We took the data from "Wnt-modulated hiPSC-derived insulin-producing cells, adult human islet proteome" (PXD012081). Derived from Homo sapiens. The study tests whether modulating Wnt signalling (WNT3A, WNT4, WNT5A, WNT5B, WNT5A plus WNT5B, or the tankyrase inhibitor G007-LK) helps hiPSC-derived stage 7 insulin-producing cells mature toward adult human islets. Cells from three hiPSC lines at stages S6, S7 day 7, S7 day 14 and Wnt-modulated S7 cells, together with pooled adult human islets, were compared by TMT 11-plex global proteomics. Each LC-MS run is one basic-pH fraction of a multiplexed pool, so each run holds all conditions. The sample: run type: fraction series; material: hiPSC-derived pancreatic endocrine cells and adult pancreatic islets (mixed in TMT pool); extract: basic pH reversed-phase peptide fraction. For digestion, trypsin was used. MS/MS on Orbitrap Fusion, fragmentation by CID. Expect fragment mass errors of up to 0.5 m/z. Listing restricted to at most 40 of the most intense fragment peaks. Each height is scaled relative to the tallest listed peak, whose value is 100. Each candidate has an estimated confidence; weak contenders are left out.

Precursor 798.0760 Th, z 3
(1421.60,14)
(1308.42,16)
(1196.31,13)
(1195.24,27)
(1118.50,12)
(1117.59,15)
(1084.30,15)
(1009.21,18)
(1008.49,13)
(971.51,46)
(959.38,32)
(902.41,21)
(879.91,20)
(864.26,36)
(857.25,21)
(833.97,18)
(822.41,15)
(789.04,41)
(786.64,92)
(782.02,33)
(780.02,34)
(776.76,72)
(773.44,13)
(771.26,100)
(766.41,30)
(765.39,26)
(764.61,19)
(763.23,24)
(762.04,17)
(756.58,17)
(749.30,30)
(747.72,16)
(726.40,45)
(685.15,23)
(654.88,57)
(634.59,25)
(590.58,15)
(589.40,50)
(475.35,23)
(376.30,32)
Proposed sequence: [TMT6plex]-QYLDDC[Carbamidomethyl]GNIINMHNVK[TMT6plex] (99%)
Modifications: a TMT 6/10/11-plex tag on the N-terminus, carbamidomethylation on C6 and a TMT 6/10/11-plex tag on K16
Theoretical neutral mass: 2391.2081 Da
Precursor mass error: -0.8 ppm
Bonds covered: 11 of 15
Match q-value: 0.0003
Protein: Cyclin-dependent kinase 16 (CDK16, Q00536)
Residues: 249-264
Observed mass: 2391.206 Da
Marked peaks: 376.30 y1; 475.35 y2; 589.40 y3; 726.40 y4; 857.25 y5; 971.51 y6; 685.15 y10 2+; 765.39 y11 2+; 822.41 y12 2+; 879.91 y13 2+; 634.59 b3; 749.30 b4; 864.26 b5; 1308.42 b9; 654.88 b9 2+; 1421.60 b10; 833.97 b12 2+; 902.41 b13 2+; 959.38 b14 2+; 1009.21 b15 2+ or y15-H2O 2+; 590.58 y3 isotope